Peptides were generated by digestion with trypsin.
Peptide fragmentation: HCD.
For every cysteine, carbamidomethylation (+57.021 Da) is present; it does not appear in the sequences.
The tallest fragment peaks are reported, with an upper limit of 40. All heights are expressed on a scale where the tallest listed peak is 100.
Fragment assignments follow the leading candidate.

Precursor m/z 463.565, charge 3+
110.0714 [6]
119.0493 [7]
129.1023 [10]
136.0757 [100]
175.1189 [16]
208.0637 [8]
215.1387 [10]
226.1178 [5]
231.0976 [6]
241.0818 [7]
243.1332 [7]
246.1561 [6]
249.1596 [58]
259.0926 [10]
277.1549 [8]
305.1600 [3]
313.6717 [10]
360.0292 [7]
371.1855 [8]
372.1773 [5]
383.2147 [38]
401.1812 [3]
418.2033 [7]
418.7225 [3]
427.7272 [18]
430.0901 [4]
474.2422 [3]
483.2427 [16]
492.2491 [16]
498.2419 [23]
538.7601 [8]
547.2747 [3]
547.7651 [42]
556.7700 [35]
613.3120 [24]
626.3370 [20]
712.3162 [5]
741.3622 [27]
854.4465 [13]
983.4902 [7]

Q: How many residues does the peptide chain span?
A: 11 amino acid residues.

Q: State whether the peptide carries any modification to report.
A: Yes, the peptide is modified: deamidation on Q3.

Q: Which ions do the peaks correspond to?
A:
* 110.0714 = immonium H
* 136.0757 = immonium Y
* 175.1189 = y1
* 215.1387 = int LQ(deam)-CO
* 231.0976 = int Q(deam)E-CO
* 241.0818 = int Q(deam)E-H2O
* 243.1332 = int LQ(deam)
* 246.1561 = y2
* 249.1596 = a2
* 259.0926 = int Q(deam)E
* 277.1549 = b2
* 305.1600 = y5-NH3^2
* 313.6717 = y5^2
* 371.1855 = y6^2
* 372.1773 = int LQ(deam)E
* 383.2147 = y3
* 418.7225 = y7-H2O^2
* 427.7272 = y7^2
* 483.2427 = y8-H2O^2
* 492.2491 = y8^2
* 498.2419 = y4
* 547.7651 = y9-H2O^2
* 556.7700 = y9^2
* 613.3120 = y10^2
* 626.3370 = y5
* 741.3622 = y6
* 854.4465 = y7
* 983.4902 = y8

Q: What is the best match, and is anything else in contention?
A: YLQ(deam)ELDKDHAR
Confidence: 99%

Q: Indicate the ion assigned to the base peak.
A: The m/z 136.0757 peak is immonium Y, meaning the immonium ion of tyrosine.

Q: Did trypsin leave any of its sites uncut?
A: 1, on the C-terminal side of K7.

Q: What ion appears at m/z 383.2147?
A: Identity of m/z 383.2147: y3 - the last 3 residues (HAR), charge 1+.